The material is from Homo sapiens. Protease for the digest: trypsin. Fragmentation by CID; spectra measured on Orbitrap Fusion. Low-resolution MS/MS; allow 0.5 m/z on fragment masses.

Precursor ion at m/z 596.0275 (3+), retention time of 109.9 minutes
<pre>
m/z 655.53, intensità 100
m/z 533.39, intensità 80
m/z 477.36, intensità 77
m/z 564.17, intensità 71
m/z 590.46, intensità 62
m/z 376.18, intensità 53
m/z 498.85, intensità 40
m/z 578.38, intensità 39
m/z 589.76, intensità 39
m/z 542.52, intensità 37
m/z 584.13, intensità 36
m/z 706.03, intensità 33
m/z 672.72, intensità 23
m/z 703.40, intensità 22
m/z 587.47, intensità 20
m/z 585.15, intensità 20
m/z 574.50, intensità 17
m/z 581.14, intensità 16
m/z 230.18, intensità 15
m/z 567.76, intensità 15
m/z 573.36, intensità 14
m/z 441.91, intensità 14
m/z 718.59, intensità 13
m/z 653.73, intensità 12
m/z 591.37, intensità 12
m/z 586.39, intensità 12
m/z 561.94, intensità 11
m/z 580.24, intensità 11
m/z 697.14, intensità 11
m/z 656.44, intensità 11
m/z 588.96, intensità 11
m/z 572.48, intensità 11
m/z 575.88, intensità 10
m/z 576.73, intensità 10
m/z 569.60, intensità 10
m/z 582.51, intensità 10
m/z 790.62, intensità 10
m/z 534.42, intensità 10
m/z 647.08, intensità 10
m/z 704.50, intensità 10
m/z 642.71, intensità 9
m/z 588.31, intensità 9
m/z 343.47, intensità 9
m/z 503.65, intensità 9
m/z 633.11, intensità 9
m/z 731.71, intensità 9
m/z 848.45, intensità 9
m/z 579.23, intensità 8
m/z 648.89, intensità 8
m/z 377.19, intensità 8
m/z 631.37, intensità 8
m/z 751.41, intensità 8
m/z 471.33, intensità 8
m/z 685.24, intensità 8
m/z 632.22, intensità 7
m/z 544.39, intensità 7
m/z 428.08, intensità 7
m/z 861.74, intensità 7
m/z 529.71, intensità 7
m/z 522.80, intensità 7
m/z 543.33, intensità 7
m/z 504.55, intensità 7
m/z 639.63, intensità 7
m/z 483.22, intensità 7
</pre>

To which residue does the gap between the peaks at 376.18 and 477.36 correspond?
The spacing comes out at 101.18. That corresponds to threonine (T), residue mass 101.05.

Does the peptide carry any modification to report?
Yes, as follows: a TMT 6/10/11-plex tag on the N-terminus and a TMT 6/10/11-plex tag on K12.

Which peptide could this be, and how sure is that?
1. [TMT6plex]-ATHVIMNSLITK[TMT6plex] (high)

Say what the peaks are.
376.18 -> y1, 477.36 -> y2, 590.46 -> y3, 703.40 -> y4, 790.62 -> y5, 751.41 -> b5, 441.91 -> b6^2+, 498.85 -> b7^2+, 542.52 -> b8^2+, 655.53 -> b10^2+, 706.03 -> b11^2+, 573.36 -> y3-NH3, 533.39 -> b8-H2O^2+, 377.19 -> y1 13C, 591.37 -> y3 13C, 704.50 -> y4 13C